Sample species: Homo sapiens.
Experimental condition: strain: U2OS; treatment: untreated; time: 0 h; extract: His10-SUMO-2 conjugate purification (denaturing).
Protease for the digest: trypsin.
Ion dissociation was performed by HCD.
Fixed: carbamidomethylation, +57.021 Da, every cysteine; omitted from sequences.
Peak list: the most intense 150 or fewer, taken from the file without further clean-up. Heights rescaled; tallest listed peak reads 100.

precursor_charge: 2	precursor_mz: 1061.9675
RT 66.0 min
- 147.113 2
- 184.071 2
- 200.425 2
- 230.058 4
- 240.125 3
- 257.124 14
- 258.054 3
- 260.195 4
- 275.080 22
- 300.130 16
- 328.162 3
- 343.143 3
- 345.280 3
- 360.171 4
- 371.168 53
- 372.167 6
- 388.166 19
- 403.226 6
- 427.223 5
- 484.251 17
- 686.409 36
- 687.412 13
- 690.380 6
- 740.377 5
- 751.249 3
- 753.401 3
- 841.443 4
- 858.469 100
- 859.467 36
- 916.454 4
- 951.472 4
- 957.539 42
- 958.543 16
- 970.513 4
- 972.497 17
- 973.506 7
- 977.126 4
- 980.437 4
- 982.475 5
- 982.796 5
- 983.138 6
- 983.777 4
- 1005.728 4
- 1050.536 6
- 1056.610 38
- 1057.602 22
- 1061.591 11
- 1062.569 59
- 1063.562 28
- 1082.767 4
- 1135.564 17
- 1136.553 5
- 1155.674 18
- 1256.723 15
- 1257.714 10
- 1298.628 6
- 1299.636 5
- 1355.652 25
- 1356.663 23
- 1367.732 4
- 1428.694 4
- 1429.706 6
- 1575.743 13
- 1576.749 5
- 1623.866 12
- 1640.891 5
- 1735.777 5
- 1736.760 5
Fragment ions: 147.113 is y(1) +K, 260.195 is y(2) +I, 686.409 is y(6), 972.497 is y(9) +GND, 1135.564 is y(10) +Y, 1298.628 is y(11) +Y, 1355.652 is y(12) +G, 1575.743 is y(14) +GY, 1735.777 is y(15) +C, 275.080 is b(2) +CN, 388.166 is b(3) +I, 258.054 is b(2)-NH3, 751.249 is b(6)-NH3, 360.171 is a(3), 427.223 is internal-PTDL, 687.412 is y(6) iso1, 973.506 is y(9) iso1, 1299.636 is y(11) iso1, 1356.663 is y(12) iso1, 1576.749 is y(14) iso1
Assignment: CNICGYGYYGNDPTDLIK, near certain
Mods: only the fixed ones
Chemical formula: C92H135N23O31S2
Calculated monoisotopic mass: 2121.9136 Da
Source protein: Zinc finger transcription factor Trps1 (TRPS1, Q9UHF7)
Location: 224-241
Stretches of unproven order: C1-N2, G5-Y6, G10-D12, P13-L16